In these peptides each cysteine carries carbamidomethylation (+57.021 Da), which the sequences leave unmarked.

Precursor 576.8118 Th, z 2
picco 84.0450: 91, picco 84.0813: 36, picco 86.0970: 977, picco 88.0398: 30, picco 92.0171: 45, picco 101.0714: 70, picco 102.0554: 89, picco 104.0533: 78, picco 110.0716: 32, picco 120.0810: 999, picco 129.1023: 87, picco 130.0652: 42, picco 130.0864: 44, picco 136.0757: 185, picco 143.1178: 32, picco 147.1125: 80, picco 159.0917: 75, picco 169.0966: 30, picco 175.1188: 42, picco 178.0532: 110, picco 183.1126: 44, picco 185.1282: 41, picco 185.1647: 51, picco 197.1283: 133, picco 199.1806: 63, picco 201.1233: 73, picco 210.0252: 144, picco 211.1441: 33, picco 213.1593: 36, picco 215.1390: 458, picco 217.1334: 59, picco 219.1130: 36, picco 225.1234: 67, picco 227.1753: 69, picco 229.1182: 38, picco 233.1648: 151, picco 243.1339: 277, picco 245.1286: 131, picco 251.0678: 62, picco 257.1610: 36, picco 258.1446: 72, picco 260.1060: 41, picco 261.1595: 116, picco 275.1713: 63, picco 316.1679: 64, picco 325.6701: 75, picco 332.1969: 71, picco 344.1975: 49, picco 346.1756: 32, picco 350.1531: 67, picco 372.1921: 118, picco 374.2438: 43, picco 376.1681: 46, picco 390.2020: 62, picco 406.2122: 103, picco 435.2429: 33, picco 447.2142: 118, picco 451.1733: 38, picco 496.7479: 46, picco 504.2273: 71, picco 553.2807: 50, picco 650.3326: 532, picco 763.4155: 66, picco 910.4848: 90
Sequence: ELFLPFMQK, confident, 99%
Molecular formula: C56H85N11O13S
Mass error: +3.6 ppm
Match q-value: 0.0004
Protein: Guanine nucleotide exchange factor MSS4 (PLOB_00037153, A0ABN8P567)
Organism: Porites lobata
Observed mass: 1151.609 Da
Explained peaks: 147.1125 -> y1 +K | 275.1713 -> y2 +Q | 406.2122 -> y3 +M | 553.2807 -> y4 +F | 650.3326 -> y5 +P | 325.6701 -> y5^2 | 763.4155 -> y6 +L | 910.4848 -> y7 +F | 243.1339 -> b2 +EL | 390.2020 -> b3 +F | 129.1023 -> y1-H2O | 130.0864 -> y1-NH3 | 257.1610 -> y2-H2O | 258.1446 -> y2-NH3 | 225.1234 -> b2-H2O | 372.1921 -> b3-H2O | 102.0554 -> a1 | 215.1390 -> a2 | 211.1441 -> int(LP) | 217.1334 -> int(PF-CO) | 233.1648 -> int(LF-CO) | 245.1286 -> int(PF) | 260.1060 -> int(MQ) | 261.1595 -> int(LF) | 374.2438 -> int(LFL) | 376.1681 -> int(PFM) | 504.2273 -> int(PFMQ) | 84.0450 -> Imm-E-H2O | 84.0813 -> Imm-K-NH3 | 86.0970 -> Imm-L/I | 101.0714 -> Imm-Q | 104.0533 -> Imm-M | 120.0810 -> Imm-F

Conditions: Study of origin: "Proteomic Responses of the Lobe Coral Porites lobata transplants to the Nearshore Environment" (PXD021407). Organism: Porites lobata. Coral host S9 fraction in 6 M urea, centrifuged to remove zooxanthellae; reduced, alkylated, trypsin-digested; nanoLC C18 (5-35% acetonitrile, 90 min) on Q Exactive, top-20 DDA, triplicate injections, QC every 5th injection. Sample conditions: material: coral fragment; extract: host S9 post-mitochondrial protein fraction, tryptic digest. Protease used: trypsin. Spectra from Q Exactive, fragmentation method HCD.